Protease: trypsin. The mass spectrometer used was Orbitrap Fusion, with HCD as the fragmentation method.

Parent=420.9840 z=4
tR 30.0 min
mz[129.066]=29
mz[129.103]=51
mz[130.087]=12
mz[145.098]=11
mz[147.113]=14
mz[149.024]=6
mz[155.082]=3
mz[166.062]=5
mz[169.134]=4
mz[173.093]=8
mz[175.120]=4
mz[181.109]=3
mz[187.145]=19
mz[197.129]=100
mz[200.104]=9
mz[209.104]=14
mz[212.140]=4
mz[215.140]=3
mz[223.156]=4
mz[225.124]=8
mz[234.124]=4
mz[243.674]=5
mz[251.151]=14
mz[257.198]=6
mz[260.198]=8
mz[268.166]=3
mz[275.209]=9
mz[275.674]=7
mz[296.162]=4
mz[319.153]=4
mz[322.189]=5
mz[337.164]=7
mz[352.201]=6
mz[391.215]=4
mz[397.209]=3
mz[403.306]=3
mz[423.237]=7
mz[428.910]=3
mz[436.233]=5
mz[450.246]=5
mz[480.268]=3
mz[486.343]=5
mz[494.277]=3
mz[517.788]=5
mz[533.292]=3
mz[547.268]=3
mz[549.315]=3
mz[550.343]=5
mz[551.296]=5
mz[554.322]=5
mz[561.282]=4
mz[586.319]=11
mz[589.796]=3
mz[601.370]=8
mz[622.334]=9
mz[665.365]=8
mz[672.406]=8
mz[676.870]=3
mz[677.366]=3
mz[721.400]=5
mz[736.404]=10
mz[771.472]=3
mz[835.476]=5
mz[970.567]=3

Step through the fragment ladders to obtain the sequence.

Precursor m/z 420.9840, charge 4+, neutral mass 1679.907 Da.

The y series is read from the C-terminus and starts from water plus a proton (19.018):
y1 147.113: +128.095 = K
y2 275.209: +128.096 = K
y3 403.306: +128.097 = K
y4 550.343: +147.037 = M(+15.99)
y5 665.365: +115.022 = D
y6 736.404: +71.039 = A
y7 835.476: +99.072 = V
Remaining mass between the last y ion and MH+: 845.44 = a stretch of undetermined residues

Beginning at a proton (1.007), read the b ions from the N-terminus:
b ion 225.124: +224.117 = a stretch of undetermined residues
b ion 296.162: +71.038 = A
b ion 397.209: +101.047 = T

Across the two ladders, b 397.209 to the complement of y 835.476: 449.24 = a stretch of undetermined residues

Result: (224.117 Da)AT(449.24 Da)VADM(ox)KKK, incomplete where a mass is shown.

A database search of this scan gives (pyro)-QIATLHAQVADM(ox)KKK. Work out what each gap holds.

(pyro)-QI weighs 224.116, for the gap of 224.117.
LHAQ weighs 449.239, for the gap of 449.24.
Calculated mass 1679.903 Da; observed 1679.907 Da.

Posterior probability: 99%
Peak annotations: y1 +K 147.113, y2 +K 275.209, y3 +K 403.306, y4 +M(ox) 550.343, y4++ 275.674, y5 +D 665.365, y6 +A 736.404, y7 +V 835.476, y9++ +AQ 517.788, y10++ +H 586.319, y10+++ 391.215, y11+++ +L 428.910, b2 +(pyro)-QI 225.124, b3 +A 296.162, b4 +T 397.209, y1-H2O 129.103, y1-NH3 130.087, y2-H2O 257.198, y4-CH4SO 486.343, y4-CH4SO++ 243.674, y5-CH4SO 601.370, y6-CH4SO 672.406, y7-CH4SO 771.472, y9-CH4SO 970.567, y10-CH4SO++ 554.322, a2 197.129, a3 268.166, internal-LHA 322.189, internal-HAQ 337.164, internal-TLH 352.201, internal-ATLH 423.237, internal-HAQV 436.233, internal-LHAQ 450.246